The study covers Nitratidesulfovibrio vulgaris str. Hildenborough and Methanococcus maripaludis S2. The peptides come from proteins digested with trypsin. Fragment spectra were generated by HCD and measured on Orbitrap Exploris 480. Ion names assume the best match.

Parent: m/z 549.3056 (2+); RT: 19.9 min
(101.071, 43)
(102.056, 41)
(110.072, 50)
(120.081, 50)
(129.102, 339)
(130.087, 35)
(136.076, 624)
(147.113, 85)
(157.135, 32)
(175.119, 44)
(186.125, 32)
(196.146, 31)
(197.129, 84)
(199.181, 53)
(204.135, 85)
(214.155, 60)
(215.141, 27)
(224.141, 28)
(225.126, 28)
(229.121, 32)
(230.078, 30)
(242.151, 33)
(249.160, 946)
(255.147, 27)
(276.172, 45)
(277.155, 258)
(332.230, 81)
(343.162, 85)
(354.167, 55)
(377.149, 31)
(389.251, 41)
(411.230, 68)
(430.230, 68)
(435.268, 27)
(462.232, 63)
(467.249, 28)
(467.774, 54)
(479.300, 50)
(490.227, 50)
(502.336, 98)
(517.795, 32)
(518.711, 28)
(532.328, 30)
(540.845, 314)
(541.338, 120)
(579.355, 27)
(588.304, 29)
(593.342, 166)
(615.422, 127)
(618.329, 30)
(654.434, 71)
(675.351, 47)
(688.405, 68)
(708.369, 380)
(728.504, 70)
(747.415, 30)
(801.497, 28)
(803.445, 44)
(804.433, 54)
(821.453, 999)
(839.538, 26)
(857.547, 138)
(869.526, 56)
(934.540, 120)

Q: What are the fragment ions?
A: 821.453 y7, 249.160 a2, 136.076 immonium Y, 708.369 y6, 129.102 y1-H2O, 277.155 b2, 593.342 y5, 934.540 y8, 147.113 y1, 343.162 internal IDN, 204.135 y2, 332.230 y3, 411.230 y7^2, 467.774 y8^2, 804.433 y7-NH3, 120.081 immonium F, 490.227 internal IDNF, 479.300 y4, 276.172 internal FK, 803.445 y7-H2O, 130.087 y1-NH3, 186.125 y2-H2O, 229.121 internal ID, 377.149 internal DNF, 230.078 internal DN, 467.249 b8-H2O^2

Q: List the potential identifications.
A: YIIDNFKGK - 99%
Probable second peptide in the scan: QLEIILNKK, 2+, precursor 549.85. Ions: 242.151 b2, 389.251 y3, 502.336 y4, 615.422 y5, 728.504 y6, 857.547 y7